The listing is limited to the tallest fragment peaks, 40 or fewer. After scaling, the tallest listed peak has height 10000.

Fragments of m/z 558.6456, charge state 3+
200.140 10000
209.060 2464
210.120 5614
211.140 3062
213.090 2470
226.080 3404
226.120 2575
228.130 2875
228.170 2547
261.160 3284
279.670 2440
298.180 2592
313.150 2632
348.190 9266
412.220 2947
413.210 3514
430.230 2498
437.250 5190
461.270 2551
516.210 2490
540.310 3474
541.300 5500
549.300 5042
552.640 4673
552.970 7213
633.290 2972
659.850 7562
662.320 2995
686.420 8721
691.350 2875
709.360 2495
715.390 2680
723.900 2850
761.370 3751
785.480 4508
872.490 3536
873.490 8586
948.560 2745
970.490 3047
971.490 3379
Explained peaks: 200.140 = a2+, 210.120 = b2-H2O+, 228.130 = b2+, 228.170 = int. VK, 261.160 = y2+, 279.670 = y5++, 348.190 = y3+, 412.220 = int. PLSN, 461.270 = y4+, 540.310 = y5-H2O+, 541.300 = y5-NH3+, 552.640 = parent-H2O+++, 552.970 = parent-NH3+++, 633.290 = int. PDGTYV, 659.850 = y12++, 686.420 = y6+, 709.360 = b7-NH3+, 715.390 = y13-NH3++, 723.900 = y13++, 785.480 = y7+, 948.560 = y8+, 970.490 = b9-H2O+, 971.490 = b9-NH3+
First choice: QVKPDGTYVKPLSNK
Estimated probability: 0.99
Modifications: none | Elemental formula: C75H124N20O23 | Error: +0.1 ppm | Explained intensity: 63% | Backbone bonds with an ion: 9 of 14 | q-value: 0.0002 | Precursor neutral mass: 1672.915 Da | Termini: one end was not made by the enzyme | Residues the ladder does not order: Q1-V2, P4-T7, N14-K15

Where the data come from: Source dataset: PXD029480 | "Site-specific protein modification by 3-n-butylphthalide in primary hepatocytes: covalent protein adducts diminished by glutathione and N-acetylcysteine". This one is from Rattus norvegicus. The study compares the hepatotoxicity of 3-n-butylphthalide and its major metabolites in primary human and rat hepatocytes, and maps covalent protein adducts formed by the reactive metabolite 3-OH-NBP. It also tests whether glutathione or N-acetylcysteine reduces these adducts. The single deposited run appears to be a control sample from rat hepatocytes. Peptides were produced with trypsin as the protease. Instrument | Q Exactive HF-X.